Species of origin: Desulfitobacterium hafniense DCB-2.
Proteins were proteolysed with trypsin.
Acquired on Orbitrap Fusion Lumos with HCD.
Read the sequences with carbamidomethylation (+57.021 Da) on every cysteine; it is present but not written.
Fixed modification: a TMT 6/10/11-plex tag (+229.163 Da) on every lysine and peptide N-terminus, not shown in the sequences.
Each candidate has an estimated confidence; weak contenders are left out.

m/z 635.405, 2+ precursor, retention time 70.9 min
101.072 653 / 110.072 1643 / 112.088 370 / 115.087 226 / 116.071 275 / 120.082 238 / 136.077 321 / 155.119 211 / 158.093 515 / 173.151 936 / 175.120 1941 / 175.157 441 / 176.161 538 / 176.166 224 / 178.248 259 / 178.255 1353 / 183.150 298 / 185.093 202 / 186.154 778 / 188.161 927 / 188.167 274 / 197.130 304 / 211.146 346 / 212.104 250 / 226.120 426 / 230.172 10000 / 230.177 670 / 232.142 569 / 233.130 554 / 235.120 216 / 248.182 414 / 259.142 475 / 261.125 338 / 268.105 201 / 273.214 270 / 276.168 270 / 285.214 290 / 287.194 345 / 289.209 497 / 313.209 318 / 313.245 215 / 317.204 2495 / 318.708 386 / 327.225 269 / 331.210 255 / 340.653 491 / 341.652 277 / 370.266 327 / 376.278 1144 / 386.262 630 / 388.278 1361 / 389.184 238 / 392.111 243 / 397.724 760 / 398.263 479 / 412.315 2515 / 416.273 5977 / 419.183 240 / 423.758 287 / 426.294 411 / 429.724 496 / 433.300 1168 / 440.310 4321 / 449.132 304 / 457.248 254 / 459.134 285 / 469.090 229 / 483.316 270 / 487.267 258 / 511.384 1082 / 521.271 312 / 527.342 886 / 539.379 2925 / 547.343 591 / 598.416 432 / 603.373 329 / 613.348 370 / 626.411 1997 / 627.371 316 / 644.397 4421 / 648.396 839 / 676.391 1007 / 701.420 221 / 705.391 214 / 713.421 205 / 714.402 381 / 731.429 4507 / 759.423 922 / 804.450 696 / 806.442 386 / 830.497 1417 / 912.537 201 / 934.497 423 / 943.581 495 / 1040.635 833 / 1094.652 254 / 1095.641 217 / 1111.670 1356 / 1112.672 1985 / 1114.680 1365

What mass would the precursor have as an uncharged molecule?
M = (m/z − 1.00728) × 2 = 1268.795 Da.

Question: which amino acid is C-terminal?
K, lysine.

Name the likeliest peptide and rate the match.
PLVSPNGK
Posterior probability: 0.99

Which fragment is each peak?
{"230.172": "intact tag", "416.273": "y2-NH3", "731.429": "y5", "644.397": "y4", "440.310": "b2", "539.379": "b3", "412.315": "a2", "626.411": "b4", "830.497": "y6", "433.300": "y2", "376.278": "y1", "511.384": "a3", "547.343": "y3", "943.581": "y7", "598.416": "a4", "714.402": "y5-NH3", "627.371": "y4-NH3", "327.225": "b1", "713.421": "y5-H2O"}

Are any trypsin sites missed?
No missed cleavages.

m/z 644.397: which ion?
Ion y4 is the peak at m/z 644.397: the last 4 residues (PNGK), charge 1+.